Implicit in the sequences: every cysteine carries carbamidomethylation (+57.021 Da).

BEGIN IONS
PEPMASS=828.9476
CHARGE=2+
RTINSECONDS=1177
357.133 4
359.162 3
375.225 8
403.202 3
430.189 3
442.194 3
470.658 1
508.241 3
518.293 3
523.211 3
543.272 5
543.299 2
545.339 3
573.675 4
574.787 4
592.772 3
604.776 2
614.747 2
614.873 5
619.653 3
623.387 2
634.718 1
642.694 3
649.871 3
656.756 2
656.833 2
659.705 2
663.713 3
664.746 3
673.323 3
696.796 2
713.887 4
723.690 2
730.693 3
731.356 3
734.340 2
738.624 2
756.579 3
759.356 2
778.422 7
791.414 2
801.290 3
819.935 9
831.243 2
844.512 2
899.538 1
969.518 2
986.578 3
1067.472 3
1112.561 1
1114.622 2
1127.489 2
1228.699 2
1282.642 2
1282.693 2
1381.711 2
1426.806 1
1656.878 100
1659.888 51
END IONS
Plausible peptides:
#1 TEQALESGKPAAVVEK	0.99
Formula: C71H121N19O26
Calculated mass: 1655.8730 Da
Error: +4.6 ppm
Explained intensity: 50%
Backbone bonds with an ion: 9 of 15
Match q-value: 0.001
Source protein: Elongation factor Ts (tsf, B8GWS2)
Position in protein: 222-237
Species: Caulobacter vibrioides
Precursor neutral mass: 1655.881 Da
Specificity: one end was not made by the enzyme
Stretches of unproven order: E6-S7, G8-A11, A12-V13, E15-K16
Peak labels:
1656.878	prec
819.935	prec-H2O²⁺
375.225	y3
778.422	y15²⁺
543.272	b5
713.887	y14²⁺
359.162	b3
430.189	b4
731.356	a7
545.339	y5
649.871	y13²⁺
1381.711	b14
759.356	b7
1282.642	b13
1114.622	y11
1112.561	b11
1426.806	y14

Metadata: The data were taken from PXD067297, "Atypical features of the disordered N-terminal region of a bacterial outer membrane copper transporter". This sample is of Caulobacter vibrioides NA1000 origin. Conditions of this sample: strain: NA1000; medium: PYE. For digestion, trypsin was used. Run on timsTOF Pro.